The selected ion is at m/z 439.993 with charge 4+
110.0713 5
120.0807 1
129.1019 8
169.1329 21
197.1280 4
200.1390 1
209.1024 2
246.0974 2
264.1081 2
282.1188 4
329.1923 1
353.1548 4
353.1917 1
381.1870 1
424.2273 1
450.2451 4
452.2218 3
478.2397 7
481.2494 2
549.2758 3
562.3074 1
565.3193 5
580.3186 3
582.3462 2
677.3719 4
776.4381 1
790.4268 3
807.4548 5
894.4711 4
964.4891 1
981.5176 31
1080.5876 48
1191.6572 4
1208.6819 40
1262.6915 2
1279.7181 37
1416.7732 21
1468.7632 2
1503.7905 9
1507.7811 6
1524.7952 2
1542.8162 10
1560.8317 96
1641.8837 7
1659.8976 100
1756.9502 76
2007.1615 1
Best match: PVGSHAKVSSPQPRGPR
Assignment confidence: secure, 99%
Matched intensity: 93%; Protein: Gastric inhibitory polypeptide (GIP, P09681); Protein positions: 35-51; Organism: Homo sapiens; Neutral mass: 1755.943 Da
Explained peaks:
imm. H 110.0713
a2 169.1329
b2 197.1280
internal AK 200.1390
internal HA 209.1024
internal GSH-H2O 264.1081
internal GSH 282.1188
y3 329.1923
internal GSHA 353.1548
internal VGSH 381.1870
internal SHAK 424.2273
a5 450.2451
b5 478.2397
b6 549.2758
y5-NH3 565.3193
y5 582.3462
b7 677.3719
b8 776.4381
y7-NH3 790.4268
y7 807.4548
y9-NH3 964.4891
y9 981.5176
y10 1080.5876
y11-NH3 1191.6572
y11 1208.6819
y12-NH3 1262.6915
y12 1279.7181
y13 1416.7732
b15-NH3 1468.7632
y15-H2O 1542.8162
y15 1560.8317
y16-H2O 1641.8837
y16 1659.8976
prec 1756.9502

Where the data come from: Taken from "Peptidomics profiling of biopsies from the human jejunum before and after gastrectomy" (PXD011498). Source species: Homo sapiens. Recorded for this sample: material: jejunum biopsy tissue; extract: peptides, guanidine HCl homogenate, acetonitrile precipitation, HLB solid phase extraction, reduced and alkylated. Keep in mind that nobody digested this sample with a protease before measuring it. Spectra were acquired on Q Exactive.